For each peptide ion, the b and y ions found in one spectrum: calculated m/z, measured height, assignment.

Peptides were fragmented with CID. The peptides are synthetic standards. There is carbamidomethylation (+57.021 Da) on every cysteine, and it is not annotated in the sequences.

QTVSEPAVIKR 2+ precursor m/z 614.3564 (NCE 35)
175.119 <8> [y1]
230.114 <12> [b2]
293.705 <4> [y5++]
303.214 <16> [y2]
329.182 <8> [b3]
342.232 <4> [y6++]
416.298 <32> [y3]
450.269 <16> [y8++]
499.803 <48> [y9++]
515.366 <8> [y4]
527.301 <20> [b10++]
545.257 <12> [b5]
550.327 <16> [y10++]
586.404 <32> [y5]
683.456 <100> [y6]
713.346 <12> [b7]
812.499 <20> [y7]
899.531 <44> [y8]
998.599 <28> [y9]
1053.594 <8> [b10]

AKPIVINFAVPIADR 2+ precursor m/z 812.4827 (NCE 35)
361.183 <3> [y3]
410.276 <1> [b4]
474.267 <1> [y4]
509.345 <5> [b5]
571.320 <81> [y5]
622.429 <9> [b6]
667.913 <4> [b13++]
670.388 <25> [y6]
712.917 <100> [y13++]
736.472 <4> [b7]
741.425 <38> [y7]
776.964 <4> [y14++]
883.540 <9> [b8]
888.494 <27> [y8]
954.577 <10> [b9]
1002.537 <54> [y9]
1053.646 <36> [b10]
1115.621 <51> [y10]
1214.689 <27> [y11]
1263.782 <2> [b12]
1327.773 <3> [y12]
1424.826 <25> [y13]
1449.846 <4> [b14]

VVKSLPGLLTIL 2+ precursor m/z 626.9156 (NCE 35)
199.144 <2> [b2]
245.186 <9> [y2]
327.239 <6> [b3]
346.234 <6> [y3]
414.271 <2> [b4]
454.302 <3> [b9++]
459.318 <19> [y4]
504.826 <22> [b10++]
527.355 <80> [b5]
527.847 <21> [y10++]
561.368 <26> [b11++]
572.402 <2> [y5]
577.381 <19> [y11++]
681.429 <2> [b7]
726.476 <100> [y7]
794.513 <35> [b8]
839.560 <3> [y8]
907.598 <28> [b9]
926.592 <13> [y9]
1008.645 <28> [b10]
1054.687 <15> [y10]
1121.729 <3> [b11]